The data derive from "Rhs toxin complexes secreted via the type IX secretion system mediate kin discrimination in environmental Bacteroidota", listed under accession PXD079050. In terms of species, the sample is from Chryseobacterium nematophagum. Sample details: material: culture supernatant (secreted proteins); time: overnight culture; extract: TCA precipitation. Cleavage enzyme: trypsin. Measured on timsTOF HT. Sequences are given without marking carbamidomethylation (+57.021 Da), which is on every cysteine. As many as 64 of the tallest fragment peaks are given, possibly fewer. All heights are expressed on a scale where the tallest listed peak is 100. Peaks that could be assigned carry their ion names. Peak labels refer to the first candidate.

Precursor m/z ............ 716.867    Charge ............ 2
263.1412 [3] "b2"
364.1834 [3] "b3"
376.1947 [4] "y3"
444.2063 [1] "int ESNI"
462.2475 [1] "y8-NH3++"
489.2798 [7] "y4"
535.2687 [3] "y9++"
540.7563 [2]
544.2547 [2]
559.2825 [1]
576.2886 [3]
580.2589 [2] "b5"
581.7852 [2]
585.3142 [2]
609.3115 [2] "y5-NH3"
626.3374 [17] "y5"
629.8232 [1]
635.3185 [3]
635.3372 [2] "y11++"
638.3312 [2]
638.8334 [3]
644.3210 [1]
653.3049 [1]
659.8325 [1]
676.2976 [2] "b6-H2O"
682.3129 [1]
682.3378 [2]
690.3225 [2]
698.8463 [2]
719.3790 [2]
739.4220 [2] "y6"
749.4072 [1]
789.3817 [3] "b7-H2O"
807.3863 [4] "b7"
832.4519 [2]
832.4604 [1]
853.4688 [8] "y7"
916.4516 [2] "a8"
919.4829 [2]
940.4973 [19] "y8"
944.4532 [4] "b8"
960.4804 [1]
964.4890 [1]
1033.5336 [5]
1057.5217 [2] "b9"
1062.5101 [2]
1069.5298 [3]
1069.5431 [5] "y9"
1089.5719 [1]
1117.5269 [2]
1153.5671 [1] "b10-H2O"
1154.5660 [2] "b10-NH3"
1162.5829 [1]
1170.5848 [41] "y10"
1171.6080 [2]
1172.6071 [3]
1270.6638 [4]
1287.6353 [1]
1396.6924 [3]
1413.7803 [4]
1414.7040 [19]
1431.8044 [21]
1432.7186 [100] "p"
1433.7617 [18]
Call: YVTESNIHLNSR, 0.99
Molecular formula: C61H97N19O21; Calculated monoisotopic mass: 1431.7106 Da; Matched intensity: 64%; Bond coverage: 9 of 11; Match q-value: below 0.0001; Order taken from the database: N10-R12